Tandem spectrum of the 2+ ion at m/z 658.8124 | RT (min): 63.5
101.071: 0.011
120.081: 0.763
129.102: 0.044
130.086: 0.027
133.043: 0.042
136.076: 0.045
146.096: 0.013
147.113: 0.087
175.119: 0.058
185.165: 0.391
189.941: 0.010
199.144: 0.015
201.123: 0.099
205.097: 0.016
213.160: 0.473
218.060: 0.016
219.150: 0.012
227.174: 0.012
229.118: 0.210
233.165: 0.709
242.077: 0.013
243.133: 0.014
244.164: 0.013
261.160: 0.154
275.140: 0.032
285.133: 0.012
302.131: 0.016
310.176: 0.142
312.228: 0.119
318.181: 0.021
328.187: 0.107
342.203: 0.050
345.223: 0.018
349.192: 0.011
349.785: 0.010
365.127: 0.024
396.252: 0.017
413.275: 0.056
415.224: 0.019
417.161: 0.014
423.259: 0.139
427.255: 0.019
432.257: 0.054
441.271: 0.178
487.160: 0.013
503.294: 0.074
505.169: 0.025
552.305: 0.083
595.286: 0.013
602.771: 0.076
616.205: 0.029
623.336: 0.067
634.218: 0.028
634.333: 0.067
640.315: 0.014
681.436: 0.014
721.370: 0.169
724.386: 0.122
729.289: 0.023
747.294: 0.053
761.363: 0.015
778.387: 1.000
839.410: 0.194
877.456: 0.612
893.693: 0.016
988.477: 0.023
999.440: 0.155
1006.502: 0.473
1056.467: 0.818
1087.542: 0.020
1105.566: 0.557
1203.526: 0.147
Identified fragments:
147.113	y_1 +K
310.176	y_2 +Y
423.259	y_3 +L
552.305	y_4 +E
623.336	y_5 +A
724.386	y_6 +T
839.410	y_7 +D
999.440	y_8 +C[Carbamidomethyl]
1056.467	y_9 +G
1203.526	y_10 +F
261.160	b_2 +LF
318.181	b_3 +G
129.102	y_1-18
130.086	y_1-17
233.165	a_2
302.131	internal TAE
365.127	internal FGC[Carbamidomethyl]
417.161	internal DTAE
120.081	imm(F)
133.043	imm(C(cam))
136.076	imm(Y)
Shortlist:
* LFGC[Carbamidomethyl]DTAELYK (99%)
Calculated mass: 1315.6118 Da; Precursor error: -1.2 ppm; Intensity explained: 41%; Backbone bonds with an ion: 10 of 10; Precursor neutral mass: 1315.610 Da; Order not fixed by the main ion series: none
Probable second peptide in the scan: LVVEVGSMASGIR (2+), giving y_1 175.119, b_2 213.160, b_3 312.228, y_3 345.223, y_4 432.257, b_4 441.271, y_5 503.294, y_6 634.333, y_8 778.387, y_9 877.456, y_10 1006.502, y_11 1105.566

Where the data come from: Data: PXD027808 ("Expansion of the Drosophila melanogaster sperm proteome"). Species: Drosophila melanogaster. Experimental condition: strain: w1118; material: sperm from seminal vesicles; time: 7 days old; medium: cornmeal medium. The digest was prepared with trypsin. The instrument used was Q Exactive.